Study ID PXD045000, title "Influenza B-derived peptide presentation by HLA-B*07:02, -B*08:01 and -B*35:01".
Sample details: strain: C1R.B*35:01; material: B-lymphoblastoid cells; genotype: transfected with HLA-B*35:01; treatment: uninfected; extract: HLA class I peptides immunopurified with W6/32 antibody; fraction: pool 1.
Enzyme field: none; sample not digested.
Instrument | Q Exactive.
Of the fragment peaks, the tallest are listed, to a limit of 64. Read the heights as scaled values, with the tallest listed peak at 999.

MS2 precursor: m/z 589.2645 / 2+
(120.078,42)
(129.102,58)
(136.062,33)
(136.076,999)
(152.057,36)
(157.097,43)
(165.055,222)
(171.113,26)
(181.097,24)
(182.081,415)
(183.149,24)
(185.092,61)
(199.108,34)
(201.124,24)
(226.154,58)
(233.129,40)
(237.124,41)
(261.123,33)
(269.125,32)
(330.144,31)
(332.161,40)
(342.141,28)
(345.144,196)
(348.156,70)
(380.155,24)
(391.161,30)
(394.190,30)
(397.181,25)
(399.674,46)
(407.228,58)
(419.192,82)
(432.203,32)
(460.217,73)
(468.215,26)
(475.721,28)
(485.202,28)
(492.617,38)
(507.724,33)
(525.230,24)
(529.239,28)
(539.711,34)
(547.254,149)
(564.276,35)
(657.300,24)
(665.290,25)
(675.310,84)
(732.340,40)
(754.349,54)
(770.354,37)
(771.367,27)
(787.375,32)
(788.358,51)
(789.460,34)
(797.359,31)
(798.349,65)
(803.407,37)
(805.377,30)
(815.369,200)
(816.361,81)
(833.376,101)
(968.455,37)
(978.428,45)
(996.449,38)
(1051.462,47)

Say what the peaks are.
imm. Y = 136.076, y1 = 182.081, b8-H2O = 815.369, y2 = 345.144, b5 = 547.254, b8 = 833.376, b6 = 675.310, b4 = 419.192, b8-NH3 = 816.361, internal PYAQ = 460.217, b3 = 348.156, b2 = 185.092, b9-H2O = 978.428, a2 = 157.097, b7 = 732.340, internal PYA = 332.161, internal PY-CO = 233.129, b9 = 996.449, internal PY = 261.123, b3-H2O = 330.144, y4-H2O = 485.202, b5-H2O = 529.239, b6-H2O = 657.300

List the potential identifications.
SPYAQQGTYY
How sure: almost certain, 99%
Other contenders: nothing close